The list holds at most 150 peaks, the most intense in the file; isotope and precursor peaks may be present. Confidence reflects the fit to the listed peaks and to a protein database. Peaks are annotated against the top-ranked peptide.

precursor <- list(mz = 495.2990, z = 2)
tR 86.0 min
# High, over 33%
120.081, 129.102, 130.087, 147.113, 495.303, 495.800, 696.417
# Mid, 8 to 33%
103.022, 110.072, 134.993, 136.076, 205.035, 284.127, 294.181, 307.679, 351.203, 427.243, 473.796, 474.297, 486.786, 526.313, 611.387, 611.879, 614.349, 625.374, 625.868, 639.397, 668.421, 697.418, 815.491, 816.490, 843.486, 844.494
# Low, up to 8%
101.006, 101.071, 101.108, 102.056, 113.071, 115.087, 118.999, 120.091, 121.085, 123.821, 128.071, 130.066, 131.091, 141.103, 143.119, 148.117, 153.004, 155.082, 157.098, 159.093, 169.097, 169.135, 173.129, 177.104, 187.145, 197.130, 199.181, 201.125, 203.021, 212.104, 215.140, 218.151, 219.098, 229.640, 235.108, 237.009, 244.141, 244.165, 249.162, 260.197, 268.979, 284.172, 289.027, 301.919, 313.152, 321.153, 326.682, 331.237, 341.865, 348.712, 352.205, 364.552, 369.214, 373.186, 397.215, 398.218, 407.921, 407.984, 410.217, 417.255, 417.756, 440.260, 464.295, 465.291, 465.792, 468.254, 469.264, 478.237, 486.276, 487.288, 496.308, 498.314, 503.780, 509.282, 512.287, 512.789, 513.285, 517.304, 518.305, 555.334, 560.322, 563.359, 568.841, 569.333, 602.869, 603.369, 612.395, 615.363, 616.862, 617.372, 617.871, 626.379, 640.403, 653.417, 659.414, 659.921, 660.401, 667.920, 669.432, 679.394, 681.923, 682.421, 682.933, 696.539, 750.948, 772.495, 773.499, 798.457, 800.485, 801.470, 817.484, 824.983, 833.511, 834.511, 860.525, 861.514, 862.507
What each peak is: 101.108 is imm. K | 120.081 is imm. F | 121.085 is imm. F M+1 | 129.102 is a2 | 130.087 is y1-NH3 | 131.091 is y1-NH3 M+1 | 147.113 is y1 | 148.117 is y1 M+1 | 157.098 is b2 | 294.181 is y2 | 348.712 is b7 2+ | 351.203 is y3 | 352.205 is y3 M+1 | 410.217 is b4-NH3 | 417.255 is y7 2+ | 427.243 is b4 | 464.295 is y4 | 486.786 is precursor-NH3 2+ | 487.288 is precursor-NH3 2+ M+1 | 495.303 is precursor 2+ | 498.314 is a5 | 509.282 is b5-NH3 | 526.313 is b5 | 563.359 is y5 | 639.397 is b6 | 640.403 is b6 M+1 | 668.421 is a7 | 679.394 is b7-NH3 | 696.417 is b7 | 697.418 is b7 M+1 | 815.491 is a8 | 816.490 is a8 M+1 | 833.511 is y7 | 834.511 is y7 M+1 | 843.486 is b8 | 844.494 is b8 M+1
Peptide matches: {"VGNRVIGFK": "moderate, 70%"}
Neutral mass: 988.583 Da

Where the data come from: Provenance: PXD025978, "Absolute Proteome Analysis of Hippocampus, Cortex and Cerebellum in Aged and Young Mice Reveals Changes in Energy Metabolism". Sample origin: Mus musculus. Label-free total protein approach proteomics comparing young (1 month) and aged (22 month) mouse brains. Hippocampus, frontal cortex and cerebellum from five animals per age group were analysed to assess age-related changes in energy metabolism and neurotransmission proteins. Recorded for this sample: strain: C57BL/10J; extract: SDS lysate, MED FASP LysC and trypsin digest. The enzyme used for digestion was trypsin. Mass spectrometer: Q Exactive HF. Fragmentation method: HCD.